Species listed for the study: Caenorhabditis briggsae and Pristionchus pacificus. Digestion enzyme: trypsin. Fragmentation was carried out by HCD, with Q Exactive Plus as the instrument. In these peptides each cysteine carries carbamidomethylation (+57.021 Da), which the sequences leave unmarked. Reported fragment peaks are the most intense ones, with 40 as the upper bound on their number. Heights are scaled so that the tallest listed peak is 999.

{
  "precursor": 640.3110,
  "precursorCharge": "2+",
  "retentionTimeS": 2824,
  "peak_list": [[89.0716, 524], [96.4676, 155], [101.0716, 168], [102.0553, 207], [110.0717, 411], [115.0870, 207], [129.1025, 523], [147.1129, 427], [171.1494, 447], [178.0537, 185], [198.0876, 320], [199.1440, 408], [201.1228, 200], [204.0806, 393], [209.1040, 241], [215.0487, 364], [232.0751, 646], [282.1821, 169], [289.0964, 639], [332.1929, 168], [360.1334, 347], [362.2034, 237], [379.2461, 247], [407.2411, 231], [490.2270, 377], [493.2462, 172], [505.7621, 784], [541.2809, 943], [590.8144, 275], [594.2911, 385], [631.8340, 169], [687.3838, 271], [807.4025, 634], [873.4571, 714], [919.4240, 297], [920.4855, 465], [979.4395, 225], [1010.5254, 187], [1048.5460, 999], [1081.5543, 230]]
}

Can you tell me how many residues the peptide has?
A total of 12 residues.

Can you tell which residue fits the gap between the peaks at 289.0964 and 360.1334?
The distance between the peaks is 71.0370, which fits the residue mass of alanine (A), 71.0371.

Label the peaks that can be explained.
imm. Q 101.0716; y1-H2O 129.1025; y1 147.1129; a2 204.0806; b2 232.0751; b3 289.0964; b4 360.1334; y3 362.2034; y4 493.2462; y5 594.2911; y7 807.4025; y8 920.4855; y10 1048.5460

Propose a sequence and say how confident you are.
ACGAINVTMSQK
Chance of being right: 0.99
Probably mixed in: VVAHWNIGAGQK, 2+, precursor 640.35. Ions: b2 199.1440; y3 332.1929; b4 407.2411; y8 873.4571; y10 1081.5543